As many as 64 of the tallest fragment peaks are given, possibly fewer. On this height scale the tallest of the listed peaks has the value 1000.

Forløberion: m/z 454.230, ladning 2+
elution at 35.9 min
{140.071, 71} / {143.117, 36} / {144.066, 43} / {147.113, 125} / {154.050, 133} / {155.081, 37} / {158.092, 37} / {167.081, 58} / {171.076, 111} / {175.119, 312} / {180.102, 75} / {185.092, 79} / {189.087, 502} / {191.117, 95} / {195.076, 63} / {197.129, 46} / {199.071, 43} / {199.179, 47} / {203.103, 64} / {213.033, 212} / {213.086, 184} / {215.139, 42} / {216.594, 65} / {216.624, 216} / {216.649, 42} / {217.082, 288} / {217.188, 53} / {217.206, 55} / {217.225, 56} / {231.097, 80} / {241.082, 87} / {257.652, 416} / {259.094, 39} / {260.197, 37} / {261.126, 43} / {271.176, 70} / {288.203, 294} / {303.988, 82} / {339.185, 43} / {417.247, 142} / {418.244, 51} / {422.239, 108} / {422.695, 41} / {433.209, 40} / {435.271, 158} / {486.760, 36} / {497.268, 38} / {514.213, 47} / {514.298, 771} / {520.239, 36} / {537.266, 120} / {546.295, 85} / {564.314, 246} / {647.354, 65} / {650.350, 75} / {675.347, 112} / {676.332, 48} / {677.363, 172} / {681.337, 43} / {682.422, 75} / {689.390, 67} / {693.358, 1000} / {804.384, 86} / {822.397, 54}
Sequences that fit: {"ETYPELR": "95%"}
Molecular formula: C40H62N10O14; Explained intensity: 32%; Bond coverage: 5 of 6; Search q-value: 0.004; Organism: Bos taurus; Observed mass: 906.445 Da; Order not shown by the fragments: E1-T2
Marked peaks:
{140.071, 71} (unknown) / {143.117, 36} (unknown) / {144.066, 43} (unknown) / {147.113, 125} (unknown) / {154.050, 133} (unknown) / {155.081, 37} (unknown) / {158.092, 37} (y_1-NH3) / {167.081, 58} (unknown) / {171.076, 111} (unknown) / {175.119, 312} (y_1) / {180.102, 75} (unknown) / {185.092, 79} (unknown) / {189.087, 502} (unknown) / {191.117, 95} (unknown) / {195.076, 63} (unknown) / {197.129, 46} (unknown) / {199.071, 43} (unknown) / {199.179, 47} (unknown) / {203.103, 64} (a_2) / {213.033, 212} (unknown) / {213.086, 184} (b_2-H2O) / {215.139, 42} (unknown) / {216.594, 65} (unknown) / {216.624, 216} (unknown) / {216.649, 42} (unknown) / {217.082, 288} (unknown) / {217.188, 53} (unknown) / {217.206, 55} (unknown) / {217.225, 56} (unknown) / {231.097, 80} (b_2) / {241.082, 87} (unknown) / {257.652, 416} (y_4^2) / {259.094, 39} (unknown) / {260.197, 37} (unknown) / {261.126, 43} (unknown) / {271.176, 70} (y_2-NH3) / {288.203, 294} (y_2) / {303.988, 82} (unknown) / {339.185, 43} (y_5^2) / {417.247, 142} (y_3) / {418.244, 51} (unknown) / {422.239, 108} (unknown) / {422.695, 41} (unknown) / {433.209, 40} (unknown) / {435.271, 158} (unknown) / {486.760, 36} (unknown) / {497.268, 38} (y_4-NH3) / {514.213, 47} (unknown) / {514.298, 771} (y_4) / {520.239, 36} (unknown) / {537.266, 120} (unknown) / {546.295, 85} (unknown) / {564.314, 246} (unknown) / {647.354, 65} (unknown) / {650.350, 75} (unknown) / {675.347, 112} (unknown) / {676.332, 48} (unknown) / {677.363, 172} (y_5) / {681.337, 43} (unknown) / {682.422, 75} (unknown) / {689.390, 67} (unknown) / {693.358, 1000} (unknown) / {804.384, 86} (unknown) / {822.397, 54} (unknown)

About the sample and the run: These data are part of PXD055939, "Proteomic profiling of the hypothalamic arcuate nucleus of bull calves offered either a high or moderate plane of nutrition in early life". Sample: Bos taurus. Experimental condition: material: hypothalamic arcuate nucleus. The digesting enzyme was trypsin. Measured on Q Exactive HF (HCD).